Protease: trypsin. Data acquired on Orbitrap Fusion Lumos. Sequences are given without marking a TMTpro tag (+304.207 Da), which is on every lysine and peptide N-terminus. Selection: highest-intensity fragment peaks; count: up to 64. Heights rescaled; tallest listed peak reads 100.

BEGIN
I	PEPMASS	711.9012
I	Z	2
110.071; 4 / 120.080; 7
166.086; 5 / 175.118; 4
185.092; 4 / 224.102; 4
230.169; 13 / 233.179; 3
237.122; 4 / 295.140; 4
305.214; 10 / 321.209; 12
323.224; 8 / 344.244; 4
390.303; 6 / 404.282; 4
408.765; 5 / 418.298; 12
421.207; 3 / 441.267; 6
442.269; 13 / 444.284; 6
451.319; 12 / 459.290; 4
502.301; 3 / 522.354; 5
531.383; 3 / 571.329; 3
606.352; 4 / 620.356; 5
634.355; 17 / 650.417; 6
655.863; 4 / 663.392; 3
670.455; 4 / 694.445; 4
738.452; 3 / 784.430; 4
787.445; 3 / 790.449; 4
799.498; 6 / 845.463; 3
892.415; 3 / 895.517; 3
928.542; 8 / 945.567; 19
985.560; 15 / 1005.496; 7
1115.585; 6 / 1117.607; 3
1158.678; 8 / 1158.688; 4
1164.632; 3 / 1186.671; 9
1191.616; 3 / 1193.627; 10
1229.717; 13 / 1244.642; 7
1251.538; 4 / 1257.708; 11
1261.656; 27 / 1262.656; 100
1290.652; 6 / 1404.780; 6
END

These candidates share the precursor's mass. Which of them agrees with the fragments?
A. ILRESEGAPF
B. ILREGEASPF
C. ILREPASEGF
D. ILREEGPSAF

D, ILREEGPSAF.

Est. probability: 0.99
Peak identities:
F immonium: 120.080
y1: 166.086
y2: 237.122
tag ion: 305.214
a1: 390.303
b1: 418.298
y4: 421.207
b2: 531.383
b9-H2O 2+: 620.356
b3-NH3: 670.455
b4-NH3: 799.498
y8: 892.415
b5-NH3: 928.542
b5: 945.567
b6-NH3: 985.560
y9: 1005.496
a8: 1158.678
b8: 1186.671
a9: 1229.717
b9: 1257.708